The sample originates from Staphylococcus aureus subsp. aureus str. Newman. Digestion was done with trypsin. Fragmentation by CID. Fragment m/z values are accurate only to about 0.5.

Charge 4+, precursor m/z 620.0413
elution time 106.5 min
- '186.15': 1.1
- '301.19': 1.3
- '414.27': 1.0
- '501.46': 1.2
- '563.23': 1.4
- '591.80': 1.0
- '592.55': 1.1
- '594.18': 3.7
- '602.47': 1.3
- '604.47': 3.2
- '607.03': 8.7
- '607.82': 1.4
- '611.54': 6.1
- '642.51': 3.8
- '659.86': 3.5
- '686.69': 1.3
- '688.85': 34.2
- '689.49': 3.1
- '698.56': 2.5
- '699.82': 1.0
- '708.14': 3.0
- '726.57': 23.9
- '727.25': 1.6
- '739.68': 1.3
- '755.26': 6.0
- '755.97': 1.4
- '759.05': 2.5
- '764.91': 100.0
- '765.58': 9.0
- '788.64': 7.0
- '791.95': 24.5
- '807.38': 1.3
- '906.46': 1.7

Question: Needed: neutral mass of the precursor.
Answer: 2476.136 Da, found by subtracting 1.00728 from the m/z and multiplying the difference by 4.

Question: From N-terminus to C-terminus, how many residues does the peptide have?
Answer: Its length is 22 residues.

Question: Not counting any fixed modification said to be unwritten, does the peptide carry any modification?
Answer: Yes, record a heavy SILAC label on R6 and a heavy SILAC label on R22.

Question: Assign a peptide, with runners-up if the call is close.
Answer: NADISR[Label:13C(6)15N(4)]PGLEMAGYFSHYASDR[Label:13C(6)15N(4)]
ID confidence: 99%

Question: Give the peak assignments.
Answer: 607.03: y10++; 642.51: y11++; 659.86: y17+++; 688.85: y18+++; 708.14: y12++; 726.57: y19+++; 764.91: y20+++; 788.64: y21+++